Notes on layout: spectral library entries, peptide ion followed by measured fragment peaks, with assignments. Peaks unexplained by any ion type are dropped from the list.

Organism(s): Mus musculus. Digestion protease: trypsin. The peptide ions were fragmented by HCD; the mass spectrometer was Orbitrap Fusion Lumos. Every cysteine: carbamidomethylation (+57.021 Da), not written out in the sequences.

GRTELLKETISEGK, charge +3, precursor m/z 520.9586
(147.113,67) (y1)
(204.134,60) (y2)
(420.208,49) (y4)
(444.221,39) (b4)
(464.262,30) (b8++)
(515.287,51) (precursor-NH3+++)
(557.306,81) (b5)
(634.342,61) (y6)
(670.386,100) (b6)
(763.379,60) (y7)
(798.487,31) (b7)
Chance of being right: 99%

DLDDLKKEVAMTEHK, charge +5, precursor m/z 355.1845
(147.113,12) (y1)
(201.123,100) (a2)
(229.118,10) (b2)
(249.097,13) (internal EH-H2O)
(266.161,20) (y2-H2O)
(267.108,11) (internal EH)
(284.172,48) (y2)
(368.157,16) (internal TEH)
(395.203,12) (y3-H2O)
(413.214,8) (y3)
(496.250,8) (y4-H2O)
(514.263,49) (y4)
(627.294,10) (y5-H2O)
(645.305,24) (y5)
(716.337,16) (y6)
(944.450,8) (y8)
Chance of being right: 99%

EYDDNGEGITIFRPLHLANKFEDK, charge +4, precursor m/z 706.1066
(203.066,11) (internal DD-CO)
(231.062,13) (internal DD)
(244.093,11) (internal GEG)
(262.140,15) (y2)
(265.119,65) (a2)
(275.103,34) (b2-H2O)
(390.131,19) (b3-H2O)
(538.254,13) (y4)
(610.341,12) (y15+++)
(610.677,15) (y15+++ isotope)
(667.043,15) (y17+++)
(667.376,23) (y17+++ isotope)
(729.066,10) (y19+++)
(729.401,18) (y19+++ isotope)
(780.388,9) (y6)
(807.940,29) (y13++)
(851.430,22) (y7)
(864.484,21) (y14++)
(864.987,25) (y14++ isotope)
(906.501,12) (y15-NH3++)
(915.008,100) (y15++)
(964.512,13) (y8)
(971.544,10) (y16++)
(991.544,13) (y17-NH3++)
(1000.060,40) (y17++)
(1000.561,65) (y17++ isotope)
(1064.577,10) (y18++)
(1065.079,15) (y18++ isotope)
(1093.094,14) (y19++)
Chance of being right: 90%

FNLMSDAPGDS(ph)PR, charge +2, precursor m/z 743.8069
(175.119,14) (y1)
(234.124,7) (a2)
(245.092,11) (b2-NH3)
(262.119,100) (b2)
(272.172,54) (y2)
(341.193,7) (y3-H3PO4)
(375.204,27) (b3)
(439.173,6) (y3)
(610.296,39) (y6-H3PO4)
(611.211,5) (y5)
(681.333,25) (y7-H3PO4)
(708.275,30) (y6)
(779.312,11) (y7)
(796.362,12) (y8-H3PO4)
(883.392,31) (y9-H3PO4)
(894.340,7) (y8)
(981.371,27) (y9)
(1014.433,28) (y10-H3PO4)
(1112.409,14) (y10)
(1127.512,8) (y11-H3PO4)
(1225.495,5) (y11)
Chance of being right: 99%

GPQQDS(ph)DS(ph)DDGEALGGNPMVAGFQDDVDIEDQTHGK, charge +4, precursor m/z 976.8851
(187.071,20) (internal GE)
(201.105,21) (internal PM-CO)
(229.100,52) (internal PM)
(328.169,36) (internal PMV)
(341.193,32) (y3)
(411.198,20) (b4)
(442.239,25) (y4)
(526.228,20) (b5)
(570.301,24) (y5)
(685.328,50) (y6)
(814.368,77) (y7)
(887.891,28) (y16++)
(927.453,60) (y8)
(937.431,24) (y17++)
(1042.479,100) (y9)
(1051.476,66) (y19++)
(1107.324,20) (b10-H3PO4)
(1141.556,26) (y10)
(1256.577,35) (y11)
(1364.422,24) (b13-H3PO4)
(1371.607,36) (y12)
(1482.643,22) (y13-NH3)
(1703.735,47) (y15)
(1774.784,40) (y16)
Chance of being right: 99%